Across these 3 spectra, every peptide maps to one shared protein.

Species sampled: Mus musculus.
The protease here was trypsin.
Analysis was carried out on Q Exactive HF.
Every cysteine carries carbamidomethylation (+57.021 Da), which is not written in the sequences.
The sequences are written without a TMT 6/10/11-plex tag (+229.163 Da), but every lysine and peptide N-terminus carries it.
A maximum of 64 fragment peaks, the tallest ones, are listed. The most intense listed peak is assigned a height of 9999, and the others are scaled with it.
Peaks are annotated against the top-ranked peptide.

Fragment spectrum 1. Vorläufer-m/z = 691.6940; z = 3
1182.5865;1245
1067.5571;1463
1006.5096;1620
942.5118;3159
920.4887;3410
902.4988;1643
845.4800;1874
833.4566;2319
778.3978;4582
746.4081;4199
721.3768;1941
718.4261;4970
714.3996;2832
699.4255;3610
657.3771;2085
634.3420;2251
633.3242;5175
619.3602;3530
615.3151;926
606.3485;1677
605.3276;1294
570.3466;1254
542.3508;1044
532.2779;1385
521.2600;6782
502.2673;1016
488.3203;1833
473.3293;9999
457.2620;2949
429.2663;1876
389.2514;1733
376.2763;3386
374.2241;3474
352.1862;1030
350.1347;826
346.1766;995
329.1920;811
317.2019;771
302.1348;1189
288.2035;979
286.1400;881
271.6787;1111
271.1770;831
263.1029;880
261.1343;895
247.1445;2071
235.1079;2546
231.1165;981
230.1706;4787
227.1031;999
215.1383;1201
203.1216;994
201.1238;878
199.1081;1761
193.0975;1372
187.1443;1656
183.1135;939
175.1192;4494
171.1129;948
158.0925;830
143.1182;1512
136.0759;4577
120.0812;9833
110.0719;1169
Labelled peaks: 175.1192 -> y1 +R; 288.2035 -> y2 +I; 389.2514 -> y3 +T; 488.3203 -> y4 +V; 619.3602 -> y5 +M; 718.4261 -> y6 +V; 833.4566 -> y7 +D; 920.4887 -> y8 +S; 1067.5571 -> y9 +F; 1182.5865 -> y10 +D; 317.2019 -> b1 +S; 374.2241 -> b2 +G; 521.2600 -> b3 +M(ox); 634.3420 -> b4 +I; 721.3768 -> b5 +S; 778.3978 -> b6 +G; 1006.5096 -> b8 +LD; 158.0925 -> y1-NH3; 271.1770 -> y2-NH3; 457.2620 -> b3-CH4SO; 570.3466 -> b4-CH4SO; 657.3771 -> b5-CH4SO; 714.3996 -> b6-CH4SO; 942.5118 -> b8-CH4SO; 606.3485 -> a4; 286.1400 -> internal GLD; 302.1348 -> internal SDV; 350.1347 -> internal DFS; 120.0812 -> imm F; 230.1706 -> cleaved tag
Possible sequences:
- SGM(ox)ISGLDFSDVMVTIR	secure

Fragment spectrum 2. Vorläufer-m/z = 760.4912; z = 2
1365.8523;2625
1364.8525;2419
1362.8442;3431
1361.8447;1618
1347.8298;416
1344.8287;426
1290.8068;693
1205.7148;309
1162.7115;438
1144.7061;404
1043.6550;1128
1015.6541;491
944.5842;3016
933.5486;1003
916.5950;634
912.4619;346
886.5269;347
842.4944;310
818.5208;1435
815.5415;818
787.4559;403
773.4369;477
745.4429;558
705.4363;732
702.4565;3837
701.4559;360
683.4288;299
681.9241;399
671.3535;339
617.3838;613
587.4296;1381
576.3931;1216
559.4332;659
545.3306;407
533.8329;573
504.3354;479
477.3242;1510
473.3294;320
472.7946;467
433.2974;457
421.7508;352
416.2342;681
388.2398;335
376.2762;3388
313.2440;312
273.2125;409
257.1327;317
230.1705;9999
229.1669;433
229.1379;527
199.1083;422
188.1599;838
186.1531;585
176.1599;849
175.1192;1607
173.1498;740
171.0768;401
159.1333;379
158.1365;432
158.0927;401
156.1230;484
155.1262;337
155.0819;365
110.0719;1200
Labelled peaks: 376.2762 -> y1 +K; 477.3242 -> y2 +T; 576.3931 -> y3 +V; 705.4363 -> y4 +E; 818.5208 -> y5 +I; 933.5486 -> y6 +D; 587.4296 -> b1 +K; 702.4565 -> b2 +D; 815.5415 -> b3 +I; 944.5842 -> b4 +E; 472.7946 -> b4²⁺; 1043.6550 -> b5 +V; 1144.7061 -> b6 +T; 559.4332 -> a1; 916.5950 -> a4; 1015.6541 -> a5; 230.1705 -> cleaved tag
Possible sequences:
- KDIEVTK	secure

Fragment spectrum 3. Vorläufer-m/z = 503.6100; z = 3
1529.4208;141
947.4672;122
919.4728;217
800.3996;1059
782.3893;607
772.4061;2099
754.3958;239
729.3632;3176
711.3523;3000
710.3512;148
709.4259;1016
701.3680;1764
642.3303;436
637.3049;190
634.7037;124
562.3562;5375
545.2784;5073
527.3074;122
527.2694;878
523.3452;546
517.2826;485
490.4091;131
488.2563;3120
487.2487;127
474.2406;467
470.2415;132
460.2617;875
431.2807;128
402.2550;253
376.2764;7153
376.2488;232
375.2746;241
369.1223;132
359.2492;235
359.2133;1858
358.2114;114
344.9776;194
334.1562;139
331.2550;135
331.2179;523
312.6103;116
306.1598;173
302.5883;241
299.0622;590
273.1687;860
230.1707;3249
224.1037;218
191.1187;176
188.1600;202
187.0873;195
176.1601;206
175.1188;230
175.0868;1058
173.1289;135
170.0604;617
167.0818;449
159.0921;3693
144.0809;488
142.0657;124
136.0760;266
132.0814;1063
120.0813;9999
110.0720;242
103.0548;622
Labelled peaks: 376.2764 -> y1 +K; 562.3562 -> y2 +W; 709.4259 -> y3 +F; 359.2133 -> b1 +E; 488.2563 -> b2 +E; 545.2784 -> b3 +G; 642.3303 -> b4 +P; 729.3632 -> b5 +S; 800.3996 -> b6 +A; 947.4672 -> b7 +F; 359.2492 -> y1-NH3; 273.1687 -> y2-NH3²⁺; 470.2415 -> b2-H2O; 527.2694 -> b3-H2O; 711.3523 -> b5-H2O; 782.3893 -> b6-H2O; 331.2179 -> a1; 460.2617 -> a2; 517.2826 -> a3; 701.3680 -> a5; 772.4061 -> a6; 919.4728 -> a7; 306.1598 -> internal FW-CO; 334.1562 -> internal FW; 120.0813 -> imm F; 159.0921 -> imm W; 230.1707 -> cleaved tag
Possible sequences:
- EEGPSAFWK	secure

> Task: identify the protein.
Electrogenic aspartate/glutamate antiporter SLC25A12, mitochondrial (Slc25a12, Q8BH59).

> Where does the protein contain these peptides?
SGMISGLDFSDVMVTIR (174-190), KDIEVTK (244-250), EEGPSAFWK (570-578).

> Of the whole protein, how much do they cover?
Residues covered: 33; residues in the protein: 677; coverage: 5%.